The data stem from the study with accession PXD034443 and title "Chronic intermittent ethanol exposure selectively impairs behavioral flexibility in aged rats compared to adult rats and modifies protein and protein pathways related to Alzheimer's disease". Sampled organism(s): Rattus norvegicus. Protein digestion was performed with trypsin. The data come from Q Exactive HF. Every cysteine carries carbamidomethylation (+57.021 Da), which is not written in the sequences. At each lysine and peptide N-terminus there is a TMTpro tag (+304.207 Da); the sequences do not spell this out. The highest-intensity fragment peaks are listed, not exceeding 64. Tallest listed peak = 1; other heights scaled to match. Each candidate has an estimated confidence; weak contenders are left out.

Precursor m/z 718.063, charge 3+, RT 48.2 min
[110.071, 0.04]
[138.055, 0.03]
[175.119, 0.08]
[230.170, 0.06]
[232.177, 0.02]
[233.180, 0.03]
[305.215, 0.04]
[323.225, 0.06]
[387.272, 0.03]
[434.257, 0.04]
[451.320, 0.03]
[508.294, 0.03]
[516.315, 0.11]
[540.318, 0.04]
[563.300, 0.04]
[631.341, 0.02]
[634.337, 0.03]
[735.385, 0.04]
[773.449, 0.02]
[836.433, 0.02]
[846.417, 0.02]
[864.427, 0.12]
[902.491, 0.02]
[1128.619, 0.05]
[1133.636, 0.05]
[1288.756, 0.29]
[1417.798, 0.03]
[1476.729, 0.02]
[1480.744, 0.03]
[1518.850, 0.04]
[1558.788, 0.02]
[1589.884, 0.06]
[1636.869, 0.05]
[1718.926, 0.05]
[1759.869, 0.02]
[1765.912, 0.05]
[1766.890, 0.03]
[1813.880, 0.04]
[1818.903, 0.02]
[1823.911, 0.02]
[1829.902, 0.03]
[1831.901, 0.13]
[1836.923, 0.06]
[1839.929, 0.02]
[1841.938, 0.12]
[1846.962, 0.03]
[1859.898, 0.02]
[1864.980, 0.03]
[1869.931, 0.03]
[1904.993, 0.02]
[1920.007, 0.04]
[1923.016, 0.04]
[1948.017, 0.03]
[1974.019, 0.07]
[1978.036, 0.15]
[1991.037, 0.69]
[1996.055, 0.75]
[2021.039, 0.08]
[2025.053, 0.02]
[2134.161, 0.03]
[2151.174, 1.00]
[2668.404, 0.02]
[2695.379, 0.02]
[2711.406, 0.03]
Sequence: EEATEPQKDEVLR (0.99)
Mods: only the fixed ones | Elemental formula: C80[13C]14H156N20[15N]4O32 | Theoretical neutral mass: 2151.1669 Da | Cleavages seen: 10 of 12 | Precursor neutral mass: 2151.167 Da | Termini: one end was not made by the enzyme | Residues the ladder does not order: P6-K8
Annotated peaks:
  1288.76 y8+
  864.43 b5+
  516.32 y4+
  175.12 y1+
  1589.88 y11+
  1718.93 y12+
  1636.87 b9+
  1765.91 b10+
  1518.85 y10+
  305.22 tag ion
  434.26 b1+
  735.39 b4+
  563.30 b2+
  1417.80 y9+
  634.34 b3+
  1846.96 b11-H2O+
  1864.98 b11+
  387.27 y3+
  631.34 y5+
  846.42 b5-H2O+
  902.49 internal-PQKDE
  773.45 internal-PQKD
  836.43 a5+